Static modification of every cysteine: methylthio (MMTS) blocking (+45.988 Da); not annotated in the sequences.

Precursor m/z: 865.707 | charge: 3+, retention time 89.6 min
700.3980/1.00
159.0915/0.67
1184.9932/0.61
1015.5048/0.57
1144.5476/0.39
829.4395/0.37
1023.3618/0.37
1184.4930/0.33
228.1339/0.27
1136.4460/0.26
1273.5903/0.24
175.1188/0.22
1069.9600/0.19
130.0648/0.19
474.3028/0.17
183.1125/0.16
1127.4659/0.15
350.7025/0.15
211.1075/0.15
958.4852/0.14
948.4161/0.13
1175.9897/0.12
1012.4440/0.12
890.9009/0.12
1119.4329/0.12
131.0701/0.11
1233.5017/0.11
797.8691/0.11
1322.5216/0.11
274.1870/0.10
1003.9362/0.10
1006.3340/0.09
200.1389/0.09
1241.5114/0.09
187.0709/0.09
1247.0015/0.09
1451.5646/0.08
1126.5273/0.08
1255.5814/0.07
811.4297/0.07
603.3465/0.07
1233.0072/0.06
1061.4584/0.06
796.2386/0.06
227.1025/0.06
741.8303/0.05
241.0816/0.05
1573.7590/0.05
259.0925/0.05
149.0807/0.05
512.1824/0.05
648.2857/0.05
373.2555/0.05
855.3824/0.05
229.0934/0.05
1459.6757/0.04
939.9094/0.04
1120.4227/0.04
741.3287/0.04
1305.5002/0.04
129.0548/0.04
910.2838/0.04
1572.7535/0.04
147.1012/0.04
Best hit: LNNDDQDADLWEEGEEPETVVR with a sodium ion in place of a proton (+21.982 Da); the site is not settled (0.90)
From protein: Putative rRNA methyltransferase (AXG93_1774s1070, A0A176W1Q6)
Protein positions: 520-541
Species: Marchantia polymorpha
Annotated peaks:
y1 175.1188
y2 274.1870
y3 373.2555
y4 474.3028
y5 603.3465
y6 700.3980
y6++ 350.7025
y7 829.4395
y8 958.4852
y9 1015.5048
y10 1144.5476
y11 1273.5903
y12 1459.6757
y13 1572.7535
y14++ 855.3824
y15++ 890.9009
y16++ 948.4161
y17++ 1012.4440
y18++ 1069.9600
y19++ 1127.4659
y20++ 1184.4930
y21++ 1241.5114
b2 228.1339
b9 1023.3618
b10 1136.4460
b11 1322.5216
b12 1451.5646
y7-H2O 811.4297
y10-H2O 1126.5273
y11-H2O 1255.5814
y16-NH3++ 939.9094
y17-NH3++ 1003.9362
y20-NH3++ 1175.9897
y21-NH3++ 1233.0072
b2-NH3 211.1075
b9-NH3 1006.3340
b11-NH3 1305.5002
a2 200.1389
int(DA) 187.0709
int(EP) 227.1025
int(NN) 229.0934
int(EE-H2O) 241.0816
int(EE) 259.0925
imm. W 159.0915
y20++ M+1 1184.9932
y21-NH3++ M+1 1233.5017
y13 M+1 1573.7590

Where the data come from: Taxonomy: Marchantia polymorpha. Digestion protease: trypsin. For these measurements the instrument was Orbitrap Exploris 480 and fragmentation was done by HCD.